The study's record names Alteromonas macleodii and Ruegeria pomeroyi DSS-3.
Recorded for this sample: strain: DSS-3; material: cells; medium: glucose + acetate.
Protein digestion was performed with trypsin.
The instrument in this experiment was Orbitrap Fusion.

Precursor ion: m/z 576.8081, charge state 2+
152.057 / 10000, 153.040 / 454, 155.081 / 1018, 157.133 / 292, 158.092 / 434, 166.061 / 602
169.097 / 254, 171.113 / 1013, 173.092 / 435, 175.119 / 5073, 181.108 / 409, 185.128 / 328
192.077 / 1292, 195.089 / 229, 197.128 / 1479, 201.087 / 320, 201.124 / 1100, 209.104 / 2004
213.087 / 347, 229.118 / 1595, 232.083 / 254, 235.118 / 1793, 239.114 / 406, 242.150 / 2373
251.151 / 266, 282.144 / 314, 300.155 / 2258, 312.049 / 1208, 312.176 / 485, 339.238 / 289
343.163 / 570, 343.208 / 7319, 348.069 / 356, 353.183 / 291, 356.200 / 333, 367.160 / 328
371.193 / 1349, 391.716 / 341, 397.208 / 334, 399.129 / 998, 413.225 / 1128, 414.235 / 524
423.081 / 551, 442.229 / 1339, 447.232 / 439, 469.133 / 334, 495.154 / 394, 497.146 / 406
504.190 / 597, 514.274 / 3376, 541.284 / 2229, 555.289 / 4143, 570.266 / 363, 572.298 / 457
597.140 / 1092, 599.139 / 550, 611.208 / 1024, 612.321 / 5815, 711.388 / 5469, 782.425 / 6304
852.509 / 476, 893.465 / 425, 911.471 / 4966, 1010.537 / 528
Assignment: AAVEAVAQTHR
P(correct): 0.99
Close rivals: none close
PTMs: none; Calculated mass: 1151.6047 Da; Error: -2.7 ppm; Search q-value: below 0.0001; Protein: Hydrolase, haloacid delahogenase-like family (SPO3657, Q5LMA6); Measured neutral mass: 1151.602 Da; Residues the ladder does not order: none
Peak identities: 158.092 = y1-NH3, 171.113 = AV internal, 173.092 = EA-CO internal, 175.119 = y1, 201.087 = EA internal, 201.124 = VE-CO internal, 229.118 = VE internal, 239.114 = TH internal, 242.150 = b3, 282.144 = AVE-H2O internal, 300.155 = AVE internal, 312.176 = y2, 353.183 = b4-H2O, 356.200 = y6^2, 371.193 = b4, 391.716 = y7^2, 413.225 = y3, 414.235 = a5, 442.229 = b5, 447.232 = y8-H2O^2, 541.284 = y4, 612.321 = y5, 711.388 = y6, 782.425 = y7, 893.465 = y8-H2O, 911.471 = y8, 1010.537 = y9